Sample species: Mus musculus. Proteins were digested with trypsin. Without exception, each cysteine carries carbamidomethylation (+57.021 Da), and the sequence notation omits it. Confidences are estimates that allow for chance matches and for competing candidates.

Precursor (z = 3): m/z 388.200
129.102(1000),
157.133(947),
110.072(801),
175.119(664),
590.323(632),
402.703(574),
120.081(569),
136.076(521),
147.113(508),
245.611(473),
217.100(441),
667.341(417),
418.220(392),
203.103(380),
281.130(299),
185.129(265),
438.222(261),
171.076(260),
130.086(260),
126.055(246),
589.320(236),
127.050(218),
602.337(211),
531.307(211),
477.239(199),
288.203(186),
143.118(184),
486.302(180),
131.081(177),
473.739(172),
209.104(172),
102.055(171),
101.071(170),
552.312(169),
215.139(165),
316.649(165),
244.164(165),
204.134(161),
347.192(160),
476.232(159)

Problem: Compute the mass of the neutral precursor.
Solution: A neutral mass of 1161.578 Da follows from (m/z − 1.00728) × 3.

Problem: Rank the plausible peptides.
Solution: HGTHGAALWGR, probability 99%

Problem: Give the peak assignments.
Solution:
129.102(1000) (?),
157.133(947) (?),
110.072(801) (imm(H)),
175.119(664) (y1),
590.323(632) (?),
402.703(574) (?),
120.081(569) (?),
136.076(521) (?),
147.113(508) (?),
245.611(473) (b5²⁺),
217.100(441) (b4²⁺),
667.341(417) (?),
418.220(392) (y3),
203.103(380) (?),
281.130(299) (b6²⁺),
185.129(265) (?),
438.222(261) (?),
171.076(260) (?),
130.086(260) (?),
126.055(246) (?),
589.320(236) (?),
127.050(218) (?),
602.337(211) (y5),
531.307(211) (y4),
477.239(199) (?),
288.203(186) (?),
143.118(184) (?),
486.302(180) (?),
131.081(177) (?),
473.739(172) (?),
209.104(172) (?),
102.055(171) (?),
101.071(170) (?),
552.312(169) (?),
215.139(165) (?),
316.649(165) (b7²⁺),
244.164(165) (?),
204.134(161) (?),
347.192(160) (?),
476.232(159) (?)

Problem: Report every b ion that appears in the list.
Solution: b4, b5, b6 and b7.

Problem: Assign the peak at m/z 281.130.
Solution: The peak at m/z 281.130 is b6²⁺: the first 6 residues (HGTHGA), charge 2+.

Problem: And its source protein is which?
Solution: Nephronectin (Npnt, Q91V88), residues 504 to 514.